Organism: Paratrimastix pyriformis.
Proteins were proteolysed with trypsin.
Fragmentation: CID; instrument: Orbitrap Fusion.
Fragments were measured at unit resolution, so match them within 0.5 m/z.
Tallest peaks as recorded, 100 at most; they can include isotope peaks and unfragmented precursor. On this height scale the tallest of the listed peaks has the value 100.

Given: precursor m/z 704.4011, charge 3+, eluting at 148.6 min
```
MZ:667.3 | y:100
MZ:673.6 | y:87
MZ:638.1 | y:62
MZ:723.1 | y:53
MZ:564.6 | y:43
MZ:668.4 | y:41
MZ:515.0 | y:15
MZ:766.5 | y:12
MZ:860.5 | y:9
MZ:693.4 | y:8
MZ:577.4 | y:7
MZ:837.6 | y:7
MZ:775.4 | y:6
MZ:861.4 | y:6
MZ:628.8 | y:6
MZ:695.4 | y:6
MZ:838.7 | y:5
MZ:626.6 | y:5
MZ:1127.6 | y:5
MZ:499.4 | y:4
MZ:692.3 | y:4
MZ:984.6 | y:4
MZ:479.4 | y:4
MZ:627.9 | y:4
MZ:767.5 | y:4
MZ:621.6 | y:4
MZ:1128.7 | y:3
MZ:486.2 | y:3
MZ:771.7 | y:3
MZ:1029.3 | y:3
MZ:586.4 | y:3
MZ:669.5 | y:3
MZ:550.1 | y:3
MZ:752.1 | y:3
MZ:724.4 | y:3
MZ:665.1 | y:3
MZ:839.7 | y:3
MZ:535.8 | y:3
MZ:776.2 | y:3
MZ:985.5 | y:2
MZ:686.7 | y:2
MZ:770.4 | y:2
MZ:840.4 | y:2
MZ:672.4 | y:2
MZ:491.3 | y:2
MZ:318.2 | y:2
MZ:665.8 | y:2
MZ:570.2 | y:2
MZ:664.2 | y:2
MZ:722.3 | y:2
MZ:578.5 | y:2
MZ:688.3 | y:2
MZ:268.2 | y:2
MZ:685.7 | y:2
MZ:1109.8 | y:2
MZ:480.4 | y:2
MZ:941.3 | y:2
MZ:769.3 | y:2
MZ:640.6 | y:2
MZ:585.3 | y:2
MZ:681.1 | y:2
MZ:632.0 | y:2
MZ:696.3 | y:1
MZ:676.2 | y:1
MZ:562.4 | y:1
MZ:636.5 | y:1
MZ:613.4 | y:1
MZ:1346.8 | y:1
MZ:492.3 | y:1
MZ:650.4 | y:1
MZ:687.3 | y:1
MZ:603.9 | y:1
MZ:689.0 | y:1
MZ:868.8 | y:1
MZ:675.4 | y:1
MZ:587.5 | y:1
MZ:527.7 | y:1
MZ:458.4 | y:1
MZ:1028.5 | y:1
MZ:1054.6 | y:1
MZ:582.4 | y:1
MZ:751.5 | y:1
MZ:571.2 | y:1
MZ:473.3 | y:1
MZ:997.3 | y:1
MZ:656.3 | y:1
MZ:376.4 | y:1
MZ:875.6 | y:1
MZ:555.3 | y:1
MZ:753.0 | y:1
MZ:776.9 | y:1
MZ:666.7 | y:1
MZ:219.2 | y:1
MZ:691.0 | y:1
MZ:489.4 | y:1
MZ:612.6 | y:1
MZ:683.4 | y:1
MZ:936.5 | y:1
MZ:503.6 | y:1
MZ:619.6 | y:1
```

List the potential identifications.
(tmt)-FSLPGEPAVFAVPAPNLR (99%)

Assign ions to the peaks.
[(499.4, "y(4)"), (570.2, "y(5)"), (667.3, "y(6)"), (766.5, "y(7)"), (837.6, "y(8)"), (984.6, "y(9)"), (626.6, "y(12)^2+"), (577.4, "b(3)"), (860.5, "b(6)"), (515.0, "b(8)^2+"), (1127.6, "b(9)"), (564.6, "b(9)^2+"), (638.1, "b(10)^2+"), (673.6, "b(11)^2+"), (723.1, "b(12)^2+"), (578.5, "b(3) 13C"), (668.4, "y(6) 13C"), (767.5, "y(7) 13C"), (861.4, "b(6) 13C"), (985.5, "y(9) 13C"), (1128.7, "b(9) 13C")]